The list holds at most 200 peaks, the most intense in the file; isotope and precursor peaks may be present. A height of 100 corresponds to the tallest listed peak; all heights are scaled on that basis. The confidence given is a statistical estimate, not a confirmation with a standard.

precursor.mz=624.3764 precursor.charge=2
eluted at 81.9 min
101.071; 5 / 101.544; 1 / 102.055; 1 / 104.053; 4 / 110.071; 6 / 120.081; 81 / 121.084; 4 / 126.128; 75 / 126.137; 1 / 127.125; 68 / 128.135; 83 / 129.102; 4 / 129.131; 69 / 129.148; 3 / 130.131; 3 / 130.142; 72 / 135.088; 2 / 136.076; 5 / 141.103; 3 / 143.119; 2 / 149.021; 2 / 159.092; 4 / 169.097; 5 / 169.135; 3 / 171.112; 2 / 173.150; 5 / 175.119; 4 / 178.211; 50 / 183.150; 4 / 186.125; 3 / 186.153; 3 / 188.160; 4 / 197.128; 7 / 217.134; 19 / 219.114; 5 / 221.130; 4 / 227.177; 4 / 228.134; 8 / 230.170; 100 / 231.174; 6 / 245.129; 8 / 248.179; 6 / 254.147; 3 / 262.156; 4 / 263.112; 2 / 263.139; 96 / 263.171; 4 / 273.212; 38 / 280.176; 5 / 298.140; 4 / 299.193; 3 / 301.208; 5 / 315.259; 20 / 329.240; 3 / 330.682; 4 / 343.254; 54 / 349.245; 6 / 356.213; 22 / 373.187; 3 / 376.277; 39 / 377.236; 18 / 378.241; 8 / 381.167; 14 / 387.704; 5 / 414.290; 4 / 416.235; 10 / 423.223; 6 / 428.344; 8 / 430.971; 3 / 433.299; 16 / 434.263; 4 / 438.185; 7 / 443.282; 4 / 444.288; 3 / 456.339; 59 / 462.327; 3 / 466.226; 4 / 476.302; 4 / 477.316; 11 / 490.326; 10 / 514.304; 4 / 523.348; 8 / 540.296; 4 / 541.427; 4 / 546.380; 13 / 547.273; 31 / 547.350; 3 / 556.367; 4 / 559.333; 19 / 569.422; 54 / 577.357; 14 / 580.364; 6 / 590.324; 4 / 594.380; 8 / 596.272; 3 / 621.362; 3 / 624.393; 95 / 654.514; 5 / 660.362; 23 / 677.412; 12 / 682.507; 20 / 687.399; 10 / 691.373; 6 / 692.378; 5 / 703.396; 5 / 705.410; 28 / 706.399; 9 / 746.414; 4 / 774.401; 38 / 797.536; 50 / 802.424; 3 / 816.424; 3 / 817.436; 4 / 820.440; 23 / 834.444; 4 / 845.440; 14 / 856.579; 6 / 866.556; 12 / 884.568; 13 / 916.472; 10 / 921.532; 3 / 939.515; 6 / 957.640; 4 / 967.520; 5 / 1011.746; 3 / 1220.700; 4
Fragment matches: 263.14 (y2 +PF); 343.25 (b1 +(tmt)-L); 456.34 (b2 +I); 569.42 (b3 +L); 682.51 (b4 +L); 797.54 (b5 +D); 884.57 (b6 +S); 245.13 (y2-18); 774.40 (y7-18); 866.56 (b6-18); 315.26 (a1); 428.34 (a2); 541.43 (a3); 654.51 (a4); 120.08 (imm. F); 230.17 (intact tag); 126.13 (reporter); 126.14 (reporter); 127.13 (reporter); 128.14 (reporter); 129.13 (reporter); 130.13 (reporter); 130.14 (reporter); 121.08 (imm. F 13C); 231.17 (intact tag 13C)
Shortlist:
1) (tmt)-LILLDSTPF, confident, 99%
Elemental formula: C57[13C]4H99N10[15N]O16 | Backbone bonds with an ion: 7 of 8 | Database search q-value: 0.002 | From protein: Serine hydrolase-like protein (Serhl, Q9EPB5) | Position in protein: 122-130 | Protein's organism: Mus musculus | Neutral mass: 1246.738 Da | Termini: one end was not made by the enzyme | Residues the ladder does not order: P8-F9

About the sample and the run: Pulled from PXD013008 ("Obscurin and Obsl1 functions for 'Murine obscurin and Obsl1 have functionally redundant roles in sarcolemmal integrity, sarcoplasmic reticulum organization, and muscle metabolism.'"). The sample originates from Mus musculus. The sample: run type: fraction series; material: soleus muscle. For digestion, trypsin was used. Fragmentation: HCD; instrument: LTQ Orbitrap Elite.